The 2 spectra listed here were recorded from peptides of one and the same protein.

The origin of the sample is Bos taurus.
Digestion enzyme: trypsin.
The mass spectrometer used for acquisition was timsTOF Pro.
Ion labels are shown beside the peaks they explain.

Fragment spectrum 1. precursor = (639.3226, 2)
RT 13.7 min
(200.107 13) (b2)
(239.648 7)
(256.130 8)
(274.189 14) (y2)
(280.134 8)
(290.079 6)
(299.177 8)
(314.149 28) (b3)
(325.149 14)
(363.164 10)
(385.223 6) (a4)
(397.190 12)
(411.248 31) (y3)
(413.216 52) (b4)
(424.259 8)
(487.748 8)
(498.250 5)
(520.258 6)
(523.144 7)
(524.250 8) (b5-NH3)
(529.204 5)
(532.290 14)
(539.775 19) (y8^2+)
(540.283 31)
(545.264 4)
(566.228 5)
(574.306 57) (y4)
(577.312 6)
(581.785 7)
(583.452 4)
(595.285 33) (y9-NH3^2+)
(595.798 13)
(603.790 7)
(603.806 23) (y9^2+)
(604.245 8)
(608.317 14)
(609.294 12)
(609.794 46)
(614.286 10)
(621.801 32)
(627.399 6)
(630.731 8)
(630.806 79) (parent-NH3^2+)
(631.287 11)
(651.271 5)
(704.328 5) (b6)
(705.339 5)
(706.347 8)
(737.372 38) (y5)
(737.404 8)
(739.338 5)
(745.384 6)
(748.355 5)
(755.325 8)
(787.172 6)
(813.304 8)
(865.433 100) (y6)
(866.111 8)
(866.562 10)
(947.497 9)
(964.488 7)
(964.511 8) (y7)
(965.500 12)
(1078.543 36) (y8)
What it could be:
  AQNVQYYHVR: 99%

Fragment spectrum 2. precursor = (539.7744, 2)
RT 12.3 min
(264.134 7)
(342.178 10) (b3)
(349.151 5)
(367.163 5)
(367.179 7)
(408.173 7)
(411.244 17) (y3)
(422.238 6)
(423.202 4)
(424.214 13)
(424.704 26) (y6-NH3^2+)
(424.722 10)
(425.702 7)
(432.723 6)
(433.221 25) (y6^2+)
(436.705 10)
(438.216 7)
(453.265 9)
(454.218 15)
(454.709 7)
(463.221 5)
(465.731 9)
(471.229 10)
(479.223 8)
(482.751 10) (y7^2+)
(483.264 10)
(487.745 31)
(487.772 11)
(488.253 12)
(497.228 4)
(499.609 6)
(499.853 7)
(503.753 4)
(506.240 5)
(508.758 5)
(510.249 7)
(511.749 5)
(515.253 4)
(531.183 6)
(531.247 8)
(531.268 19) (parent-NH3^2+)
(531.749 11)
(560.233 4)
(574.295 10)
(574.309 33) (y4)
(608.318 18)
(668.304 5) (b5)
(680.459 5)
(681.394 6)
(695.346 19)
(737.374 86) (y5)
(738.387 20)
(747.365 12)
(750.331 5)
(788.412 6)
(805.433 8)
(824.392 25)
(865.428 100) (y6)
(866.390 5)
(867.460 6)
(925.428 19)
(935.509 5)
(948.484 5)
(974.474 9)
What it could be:
  NVQYYHVR: 98%

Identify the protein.
Peptidoglycan recognition protein 1 (PGLYRP1, Q8SPP7).

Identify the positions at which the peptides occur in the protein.
AQNVQYYHVR (71-80), NVQYYHVR (73-80).

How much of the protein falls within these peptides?
Residues covered: 10; residues in the protein: 190; coverage: 5%.